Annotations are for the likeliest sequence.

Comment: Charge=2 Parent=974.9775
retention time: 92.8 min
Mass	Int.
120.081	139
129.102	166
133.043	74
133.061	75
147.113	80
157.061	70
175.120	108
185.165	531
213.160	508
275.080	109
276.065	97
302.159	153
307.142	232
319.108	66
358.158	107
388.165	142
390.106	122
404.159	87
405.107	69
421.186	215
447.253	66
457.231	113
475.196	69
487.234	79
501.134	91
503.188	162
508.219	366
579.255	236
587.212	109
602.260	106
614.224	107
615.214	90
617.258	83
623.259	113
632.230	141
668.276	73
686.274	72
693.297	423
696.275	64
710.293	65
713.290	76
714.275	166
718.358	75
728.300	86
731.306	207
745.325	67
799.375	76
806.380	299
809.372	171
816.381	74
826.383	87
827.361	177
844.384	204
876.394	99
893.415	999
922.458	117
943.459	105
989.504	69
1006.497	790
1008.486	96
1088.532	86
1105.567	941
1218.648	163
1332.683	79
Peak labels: 129.102: y1-H2O, 133.043: immonium C(cam), 147.113: y1, 185.165: a2, 213.160: b2, 275.080: int. C[Carbamidomethyl]N, 276.065: int. DC[Carbamidomethyl], 307.142: y2, 358.158: int. LED, 388.165: int. C[Carbamidomethyl]NI, 390.106: int. DC[Carbamidomethyl]N, 404.159: y3-NH3, 405.107: int. EDC[Carbamidomethyl], 421.186: y3, 457.231: b4, 487.234: int. C[Carbamidomethyl]NIV, 503.188: int. DC[Carbamidomethyl]NI, 508.219: y4, 579.255: y5, 617.258: b5, 693.297: y6, 713.290: b6-H2O, 714.275: b6-NH3, 731.306: b6, 806.380: y7, 826.383: b7-H2O, 827.361: b7-NH3, 844.384: b7, 876.394: y8-NH3, 893.415: y8, 943.459: b8, 1006.497: y9, 1088.532: y10-NH3, 1105.567: y10, 1218.648: y11, 1332.683: y12
Sequence: VLEDC[Carbamidomethyl]NIVLSLNASNC[Carbamidomethyl]K
ID confidence: very high, 99%
Formula: C80H137N23O29S2; Monoisotopic mass: 1947.9394 Da; Error: +0.5 ppm; Matched intensity: 76%; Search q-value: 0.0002; Species: Homo sapiens; Precursor neutral mass: 1947.940 Da

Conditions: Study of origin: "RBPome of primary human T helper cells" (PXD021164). Taxonomy: Homo sapiens. Recorded for this sample: material: CD4+ T helper cells (TH0 culture); treatment: UV crosslinking; extract: oligo-dT RNA interactome capture eluate, RNase treated. Digest: trypsin. Mass spectrometer Q Exactive HF, fragmentation HCD.